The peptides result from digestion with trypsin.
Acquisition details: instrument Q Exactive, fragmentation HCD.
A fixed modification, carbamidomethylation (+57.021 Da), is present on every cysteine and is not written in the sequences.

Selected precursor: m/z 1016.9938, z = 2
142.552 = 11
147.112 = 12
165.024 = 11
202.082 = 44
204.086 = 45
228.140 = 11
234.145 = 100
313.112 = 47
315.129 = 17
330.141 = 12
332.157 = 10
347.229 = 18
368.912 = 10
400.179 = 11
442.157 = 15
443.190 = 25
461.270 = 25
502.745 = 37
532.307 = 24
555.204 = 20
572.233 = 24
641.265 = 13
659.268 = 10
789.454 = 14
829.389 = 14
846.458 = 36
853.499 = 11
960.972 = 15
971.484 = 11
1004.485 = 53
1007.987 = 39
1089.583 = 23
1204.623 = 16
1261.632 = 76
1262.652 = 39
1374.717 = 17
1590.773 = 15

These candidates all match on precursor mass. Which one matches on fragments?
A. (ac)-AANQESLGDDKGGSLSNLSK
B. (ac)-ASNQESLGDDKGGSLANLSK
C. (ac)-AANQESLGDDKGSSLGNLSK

Final answer: B, (ac)-ASNQESLGDDKGGSLANLSK. Match counts for b and y ions: 4 for A, 16 for B and 4 for C.

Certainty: almost certain, 99%
Peak identities: 234.145: y2; 1261.632: y13; 202.082: int(SN); 1007.987: precursor-H2O 2+; 846.458: y9; 443.190: b4; 461.270: y4; 532.307: y5; 572.233: b5; 1089.583: y11; 555.204: b5-NH3; 347.229: y3; 315.129: b3; 1374.717: y14; 1204.623: y12; 1590.773: y16; 789.454: y8; 641.265: b6-H2O; 330.141: int(SNQ); 147.112: y1; 659.268: b6